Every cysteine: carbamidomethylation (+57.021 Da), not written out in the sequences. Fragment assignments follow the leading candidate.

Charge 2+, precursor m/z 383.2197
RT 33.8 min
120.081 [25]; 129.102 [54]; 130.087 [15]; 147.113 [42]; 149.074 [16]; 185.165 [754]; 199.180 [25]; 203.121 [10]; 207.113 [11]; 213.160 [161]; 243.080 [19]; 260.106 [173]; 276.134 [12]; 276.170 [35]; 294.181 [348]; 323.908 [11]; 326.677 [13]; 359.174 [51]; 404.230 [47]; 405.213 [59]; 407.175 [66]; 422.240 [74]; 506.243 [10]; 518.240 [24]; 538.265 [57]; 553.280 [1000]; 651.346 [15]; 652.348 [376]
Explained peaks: y1+ 147.113, y2+ 294.181, y3+ 422.240, y4+ 553.280, y5+ 652.348, y5++ 326.677, b2+ 213.160, y1-H2O+ 129.102, y1-NH3+ 130.087, y2-H2O+ 276.170, y3-H2O+ 404.230, y3-NH3+ 405.213, a2+ 185.165, internal MQ 260.106, internal QF 276.134, internal VMQ 359.174, internal MQF 407.175, internal VMQF 506.243, F immonium 120.081
Leading candidate: LVMQFK
P(correct): 99%
Modified residues: none
Monoisotopic mass: 764.4255 Da
Matched intensity: 95%

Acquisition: The sample: run type: standard. Fragmentation = HCD. Source: synthetic peptides.